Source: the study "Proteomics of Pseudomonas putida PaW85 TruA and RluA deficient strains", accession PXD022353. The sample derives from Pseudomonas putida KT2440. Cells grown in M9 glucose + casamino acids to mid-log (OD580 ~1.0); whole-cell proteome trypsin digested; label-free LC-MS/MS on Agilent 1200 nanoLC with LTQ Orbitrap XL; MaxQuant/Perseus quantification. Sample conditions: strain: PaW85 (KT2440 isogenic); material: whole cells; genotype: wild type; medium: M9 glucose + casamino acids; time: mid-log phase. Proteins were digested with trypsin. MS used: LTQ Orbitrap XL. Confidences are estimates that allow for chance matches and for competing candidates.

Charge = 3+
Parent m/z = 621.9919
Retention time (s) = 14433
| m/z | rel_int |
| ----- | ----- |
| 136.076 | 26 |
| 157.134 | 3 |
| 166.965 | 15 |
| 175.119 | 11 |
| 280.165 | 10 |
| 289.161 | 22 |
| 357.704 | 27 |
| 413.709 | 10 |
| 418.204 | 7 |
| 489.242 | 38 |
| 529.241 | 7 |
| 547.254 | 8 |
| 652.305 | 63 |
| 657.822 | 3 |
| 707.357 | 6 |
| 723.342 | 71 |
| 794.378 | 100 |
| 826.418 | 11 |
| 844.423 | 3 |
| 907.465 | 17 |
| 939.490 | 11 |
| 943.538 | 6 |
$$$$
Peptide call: MNTSLPLSLIAAYAENR
Match probability: 99%
Modifications: none | Calculated mass: 1862.9560 Da | Error: -1.2 ppm | Bond coverage: 10 of 16 | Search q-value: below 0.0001 | From protein: Dihydrofolate reductase (folA, Q88CP8) | Organism: Pseudomonas putida | Stretches of unproven order: M1-L5, P6-S8
Peak labels:
136.076,imm(Y)
175.119,y1
289.161,y2
418.204,y3
489.242,y4
529.241,b5-H2O
547.254,b5
652.305,y5
723.342,y6
794.378,y7
826.418,b8-H2O
844.423,b8
907.465,y8
939.490,b9-H2O